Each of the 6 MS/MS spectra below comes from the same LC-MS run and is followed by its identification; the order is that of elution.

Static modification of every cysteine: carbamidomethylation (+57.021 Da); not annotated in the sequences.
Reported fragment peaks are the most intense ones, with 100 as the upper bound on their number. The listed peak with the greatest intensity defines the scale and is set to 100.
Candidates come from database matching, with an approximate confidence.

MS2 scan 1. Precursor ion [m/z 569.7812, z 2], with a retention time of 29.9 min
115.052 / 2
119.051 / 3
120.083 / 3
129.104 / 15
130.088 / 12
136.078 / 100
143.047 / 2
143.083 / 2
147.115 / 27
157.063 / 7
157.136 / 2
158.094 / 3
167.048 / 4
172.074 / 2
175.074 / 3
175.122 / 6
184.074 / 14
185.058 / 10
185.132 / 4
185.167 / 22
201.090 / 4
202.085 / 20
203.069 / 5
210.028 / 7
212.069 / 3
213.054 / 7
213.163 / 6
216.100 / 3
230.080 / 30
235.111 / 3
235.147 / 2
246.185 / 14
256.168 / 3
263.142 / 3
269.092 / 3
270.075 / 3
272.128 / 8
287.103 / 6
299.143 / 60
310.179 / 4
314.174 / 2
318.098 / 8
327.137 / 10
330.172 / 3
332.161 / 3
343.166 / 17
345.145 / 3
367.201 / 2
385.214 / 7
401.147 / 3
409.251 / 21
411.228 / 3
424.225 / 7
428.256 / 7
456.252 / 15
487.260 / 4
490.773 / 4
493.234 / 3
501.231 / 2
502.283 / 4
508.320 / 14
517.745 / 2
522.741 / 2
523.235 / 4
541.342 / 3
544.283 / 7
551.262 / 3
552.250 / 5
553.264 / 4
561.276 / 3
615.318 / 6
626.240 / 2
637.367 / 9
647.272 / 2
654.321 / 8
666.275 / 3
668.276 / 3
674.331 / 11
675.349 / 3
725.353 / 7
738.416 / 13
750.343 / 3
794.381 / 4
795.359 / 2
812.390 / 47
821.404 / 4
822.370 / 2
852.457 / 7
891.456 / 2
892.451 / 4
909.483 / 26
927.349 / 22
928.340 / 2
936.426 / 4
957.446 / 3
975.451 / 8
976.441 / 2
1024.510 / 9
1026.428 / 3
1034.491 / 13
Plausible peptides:
* NDGNTEVYVK	almost certain, 99%
Protein match: FAD-dependent oxidoreductase (RAK27_10280, A0AAW9K4C9)
Position in protein: 371-380
Observed mass: 1137.548 Da
Peak annotations:
immonium Y	136.08
b2	230.08
y1	147.12
y8	909.48
y3	409.25
a2	202.09
y1-H2O	129.10
y4	508.32
y2	246.19
y6	738.42
y1-NH3	130.09
int(NTE-H2O)	327.14
y5	637.37
y9	1024.51
y7	852.46
b2-NH3	213.05
b3	287.10
y8-NH3	892.45
y5-H2O++	310.18
int(TEV)	330.17
b3-NH3	270.08
b3-H2O	269.09
int(NTE)	345.15
b4	401.15
int(TEVY)	493.23
b2-H2O	212.07
Likely also present: SDDFGDNVNR (2+), giving y1 175.12, b2 203.07, b3 318.10, y4 502.28, y6 674.33, y7 821.40, y8 936.43

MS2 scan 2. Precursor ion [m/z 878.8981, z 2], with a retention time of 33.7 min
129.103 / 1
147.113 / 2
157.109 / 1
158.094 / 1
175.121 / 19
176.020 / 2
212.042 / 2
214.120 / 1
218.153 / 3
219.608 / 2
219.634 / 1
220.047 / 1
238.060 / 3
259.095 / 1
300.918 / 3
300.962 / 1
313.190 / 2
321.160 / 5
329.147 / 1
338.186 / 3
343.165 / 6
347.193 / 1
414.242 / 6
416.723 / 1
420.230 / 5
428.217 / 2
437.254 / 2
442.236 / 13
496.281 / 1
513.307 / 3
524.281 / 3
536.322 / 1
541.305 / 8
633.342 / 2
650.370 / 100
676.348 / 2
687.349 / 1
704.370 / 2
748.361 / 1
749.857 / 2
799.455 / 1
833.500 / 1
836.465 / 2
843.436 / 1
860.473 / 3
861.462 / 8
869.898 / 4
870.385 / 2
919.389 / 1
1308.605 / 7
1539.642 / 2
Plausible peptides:
* EEYPREDGASFEEAK	highly likely, 90%
Protein match: ATP-dependent zinc metalloprotease FtsH (ftsH, A0AAW9K6C1)
Position in protein: 643-657
Observed mass: 1755.782 Da
Peak annotations:
prec-H2O++	869.90
y2	218.15
prec-NH3++	870.39
y13++	749.86
y1	147.11
b13	1539.64
y1-H2O	129.10
b2	259.10
b7	919.39
y3	347.19

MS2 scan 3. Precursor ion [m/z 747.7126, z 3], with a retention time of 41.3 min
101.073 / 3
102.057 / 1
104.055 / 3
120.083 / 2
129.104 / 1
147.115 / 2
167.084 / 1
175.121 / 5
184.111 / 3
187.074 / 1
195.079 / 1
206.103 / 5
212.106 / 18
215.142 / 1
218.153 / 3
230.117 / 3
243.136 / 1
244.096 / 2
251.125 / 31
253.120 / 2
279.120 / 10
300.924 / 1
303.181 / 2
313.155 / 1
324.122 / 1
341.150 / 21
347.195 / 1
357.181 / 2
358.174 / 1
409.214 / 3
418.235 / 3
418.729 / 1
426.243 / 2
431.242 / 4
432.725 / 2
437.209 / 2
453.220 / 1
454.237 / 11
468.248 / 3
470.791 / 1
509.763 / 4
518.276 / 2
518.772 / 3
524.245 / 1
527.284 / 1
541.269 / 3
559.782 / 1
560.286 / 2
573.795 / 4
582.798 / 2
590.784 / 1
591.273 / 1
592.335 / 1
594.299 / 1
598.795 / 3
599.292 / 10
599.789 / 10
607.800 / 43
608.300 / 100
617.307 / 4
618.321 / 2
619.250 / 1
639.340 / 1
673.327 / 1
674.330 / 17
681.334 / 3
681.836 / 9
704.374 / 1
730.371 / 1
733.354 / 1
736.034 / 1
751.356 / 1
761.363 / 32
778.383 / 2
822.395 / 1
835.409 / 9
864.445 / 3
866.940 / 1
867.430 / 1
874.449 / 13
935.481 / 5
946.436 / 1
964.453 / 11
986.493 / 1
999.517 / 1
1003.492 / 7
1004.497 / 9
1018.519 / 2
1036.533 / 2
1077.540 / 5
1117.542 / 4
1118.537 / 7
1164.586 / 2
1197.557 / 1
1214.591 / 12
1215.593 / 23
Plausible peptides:
* LGGGGHLSNAATQIEGCTVAEAK	almost certain, 99%
Protein match: Cyclic-di-AMP phosphodiesterase (RAK27_13895, A0AAW9K1N6)
Position in protein: 630-652
Observed mass: 2240.116 Da
Peak annotations:
y7-NH3	761.36
y9	964.45
y8	835.41
b21-H2O++	1003.49
y10	1077.54
b11	935.48
b12-H2O++	509.76
b13-H2O++	573.80
y4	418.24
y2	218.15
b10	864.45
b12++	518.77
b11++	468.25
immonium Q	101.07
b13++	582.80
b13	1164.59
b12	1036.53
b10++	432.73
b12-H2O	1018.52
y7	778.38
y1	147.12
y3	347.20
immonium E	102.06
y11-H2O++	594.30
y9-H2O	946.44
b14++	639.34
y1-H2O	129.10
Likely also present: MFPNELSGGEQQR (2+), giving y1 175.12, b2 279.12, y2 303.18, y3 431.24, y4 560.29, y5 617.31, y6 674.33, y8 874.45, y10 1117.54, y11 1214.59

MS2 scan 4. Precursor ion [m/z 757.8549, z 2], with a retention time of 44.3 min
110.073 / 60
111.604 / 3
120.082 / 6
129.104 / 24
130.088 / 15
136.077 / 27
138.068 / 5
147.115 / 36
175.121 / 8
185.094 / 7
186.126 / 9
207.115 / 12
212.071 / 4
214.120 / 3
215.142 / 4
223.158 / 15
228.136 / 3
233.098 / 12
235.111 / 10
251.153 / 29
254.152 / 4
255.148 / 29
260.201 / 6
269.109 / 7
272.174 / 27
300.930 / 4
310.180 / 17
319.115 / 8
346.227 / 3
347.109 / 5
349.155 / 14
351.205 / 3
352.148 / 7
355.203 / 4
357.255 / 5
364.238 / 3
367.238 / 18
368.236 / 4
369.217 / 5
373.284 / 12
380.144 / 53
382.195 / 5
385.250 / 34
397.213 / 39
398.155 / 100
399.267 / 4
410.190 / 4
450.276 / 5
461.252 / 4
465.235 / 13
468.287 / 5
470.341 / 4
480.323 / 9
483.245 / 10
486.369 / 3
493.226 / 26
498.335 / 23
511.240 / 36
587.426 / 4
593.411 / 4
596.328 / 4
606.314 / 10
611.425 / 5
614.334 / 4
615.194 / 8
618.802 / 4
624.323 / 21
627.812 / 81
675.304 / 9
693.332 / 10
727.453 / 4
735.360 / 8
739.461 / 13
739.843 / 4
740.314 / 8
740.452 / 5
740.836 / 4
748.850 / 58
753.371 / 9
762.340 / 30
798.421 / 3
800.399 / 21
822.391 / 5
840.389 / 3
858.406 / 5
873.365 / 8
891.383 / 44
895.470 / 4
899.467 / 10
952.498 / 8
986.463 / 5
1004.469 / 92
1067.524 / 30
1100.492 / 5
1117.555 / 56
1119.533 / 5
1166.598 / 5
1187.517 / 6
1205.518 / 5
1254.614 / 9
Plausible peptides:
* EMHLLESYDSYK	almost certain, 99%
Protein match: DNA-directed RNA polymerase subunit omega (rpoZ, A0AAW9K9V3)
Position in protein: 35-46
Observed mass: 1513.695 Da
Peak annotations:
b3	398.16
y8	1004.47
y10++	627.81
immonium H	110.07
prec-H2O++	748.85
y9	1117.56
b3-H2O	380.14
y7	891.38
y3	397.21
b4	511.24
y1	147.12
y6	762.34
int(HL)	251.15
immonium Y	136.08
b4-H2O	493.23
y1-H2O	129.10
b5	624.32
y2	310.18
y1-NH3	130.09
int(HL-CO)	223.16
a2	233.10
y11++	693.33
a4	483.25
b5-H2O	606.31
b6	753.37
y10	1254.61
y5	675.30
y7-H2O	873.37
b6-H2O	735.36
int(MH)	269.11
b10-H2O	1187.52
b10	1205.52
b9-H2O	1100.49
int(MHL)	382.20
b7-H2O	822.39
y8-H2O	986.46
y10-H2O++	618.80
a5	596.33
int(HLL)	364.24

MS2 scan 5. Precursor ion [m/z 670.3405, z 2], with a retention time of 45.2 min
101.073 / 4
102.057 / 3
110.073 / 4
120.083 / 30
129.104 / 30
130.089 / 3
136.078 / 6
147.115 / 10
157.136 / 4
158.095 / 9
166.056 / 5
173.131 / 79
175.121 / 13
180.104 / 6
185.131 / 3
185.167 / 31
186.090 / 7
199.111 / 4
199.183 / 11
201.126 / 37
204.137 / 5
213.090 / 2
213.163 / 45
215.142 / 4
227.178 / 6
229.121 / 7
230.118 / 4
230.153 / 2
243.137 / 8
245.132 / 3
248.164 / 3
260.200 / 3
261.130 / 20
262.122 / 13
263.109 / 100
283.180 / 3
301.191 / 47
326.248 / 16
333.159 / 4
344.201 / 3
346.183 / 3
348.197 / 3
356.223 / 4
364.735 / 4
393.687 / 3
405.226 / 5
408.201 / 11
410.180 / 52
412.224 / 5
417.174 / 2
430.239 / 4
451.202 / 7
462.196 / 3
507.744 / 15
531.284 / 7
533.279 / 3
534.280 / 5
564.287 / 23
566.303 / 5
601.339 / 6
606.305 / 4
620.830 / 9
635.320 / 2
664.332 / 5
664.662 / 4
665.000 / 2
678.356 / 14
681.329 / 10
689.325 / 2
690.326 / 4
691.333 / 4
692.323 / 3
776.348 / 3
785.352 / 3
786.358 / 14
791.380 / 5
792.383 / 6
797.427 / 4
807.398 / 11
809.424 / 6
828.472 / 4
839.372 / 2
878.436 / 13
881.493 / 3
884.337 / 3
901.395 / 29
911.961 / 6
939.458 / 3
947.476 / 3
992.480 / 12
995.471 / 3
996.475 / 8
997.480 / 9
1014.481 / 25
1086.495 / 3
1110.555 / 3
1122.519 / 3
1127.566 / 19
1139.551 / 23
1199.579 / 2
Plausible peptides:
* TVFNAEFTEPGK	almost certain, 99%
Protein match: Choloylglycine hydrolase family protein (RAK27_17955, A0AAW9K8N1)
Position in protein: 232-243
Observed mass: 1338.666 Da
Peak annotations:
a2	173.13
y3	301.19
b2	201.13
immonium F	120.08
y1-H2O	129.10
y10	1139.55
y6	678.36
y8	878.44
y9	992.48
y7	807.40
y1	147.12
y5	531.28
b7-H2O	791.38
y2	204.14
y4-H2O	412.22
int(FNA)	333.16
y4	430.24
y3-H2O	283.18
y1-NH3	130.09
y10-NH3	1122.52
immonium E	102.06
b5	533.28
b3	348.20
Likely also present: VLLIDDHEMVR (2+), giving y1 175.12, b2 213.16, b3 326.25, y4 534.28, y7 901.40, y8 1014.48, y9 1127.57

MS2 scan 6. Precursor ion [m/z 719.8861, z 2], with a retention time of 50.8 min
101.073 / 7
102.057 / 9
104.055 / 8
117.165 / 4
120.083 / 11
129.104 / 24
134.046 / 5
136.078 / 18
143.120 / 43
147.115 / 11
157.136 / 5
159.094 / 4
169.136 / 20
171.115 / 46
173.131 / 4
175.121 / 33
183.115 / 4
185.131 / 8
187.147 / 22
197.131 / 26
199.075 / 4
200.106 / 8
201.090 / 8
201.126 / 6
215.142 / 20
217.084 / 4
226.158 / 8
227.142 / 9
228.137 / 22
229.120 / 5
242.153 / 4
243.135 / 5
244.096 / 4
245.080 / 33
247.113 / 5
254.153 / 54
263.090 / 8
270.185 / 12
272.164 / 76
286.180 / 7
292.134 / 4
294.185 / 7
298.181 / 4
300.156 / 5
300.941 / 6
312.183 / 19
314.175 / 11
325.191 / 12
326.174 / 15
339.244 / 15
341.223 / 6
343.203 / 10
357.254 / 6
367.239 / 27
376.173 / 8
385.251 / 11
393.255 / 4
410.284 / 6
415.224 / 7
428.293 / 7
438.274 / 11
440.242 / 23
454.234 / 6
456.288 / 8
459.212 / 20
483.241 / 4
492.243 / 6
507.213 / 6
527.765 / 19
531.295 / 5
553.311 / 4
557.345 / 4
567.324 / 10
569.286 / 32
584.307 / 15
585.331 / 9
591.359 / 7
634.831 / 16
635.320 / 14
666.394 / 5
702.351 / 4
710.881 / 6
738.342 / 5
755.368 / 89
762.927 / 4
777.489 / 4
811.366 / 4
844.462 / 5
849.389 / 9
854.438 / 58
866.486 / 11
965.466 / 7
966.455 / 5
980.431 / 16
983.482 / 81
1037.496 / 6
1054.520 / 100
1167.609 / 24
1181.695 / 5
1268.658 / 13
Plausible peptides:
* GLTLAEVWEQHR	almost certain, 99%
Protein match: Mannose-6-phosphate isomerase (manA, A0AAW9JL77)
Position in protein: 57-68
Observed mass: 1437.758 Da
Peak annotations:
y8	1054.52
y5	755.37
y7	983.48
b3	272.16
y6	854.44
b3-H2O	254.15
b2	171.12
a2	143.12
y1	175.12
y4	569.29
b4-H2O	367.24
int(LT-H2O)	197.13
y9	1167.61
y3	440.24
int(LT-CO)	187.15
int(LT)	215.14
y8++	527.77
y2	312.18
y10++	634.83
y9++	584.31
y10	1268.66
b4	385.25
b5-H2O	438.27
int(LAE)	314.18
b6-H2O	567.32
b6	585.33
immonium E	102.06
b5	456.29
int(LA)	185.13
int(AE)	201.09
a5	428.29
int(TLA)	286.18
y7-H2O	965.47
int(TLAE)	415.22
immonium Q	101.07
y7++	492.24
a4	357.25
int(EV-CO)	201.13
y8-NH3	1037.50
prec-H2O++	710.88
int(LA-CO)	157.14
int(EV)	229.12
y7-NH3	966.46
y5-NH3	738.34
b7-H2O	666.39
immonium W	159.09
y7-H2O++	483.24
Likely also present: GLVAQYNGAVYQIGKPTVFK (3+), giving y1 147.12, b3 270.19, y2 294.19, b4 341.22, y3 393.26, y5 591.36

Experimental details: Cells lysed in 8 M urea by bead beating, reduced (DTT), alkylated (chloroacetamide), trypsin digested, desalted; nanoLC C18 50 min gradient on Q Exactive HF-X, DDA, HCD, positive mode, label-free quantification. Experimental condition: material: bacterial cells; medium: meat simulation medium; time: exponential growth phase. Cleaved with trypsin. Instrument and fragmentation method: Q Exactive HF-X, HCD.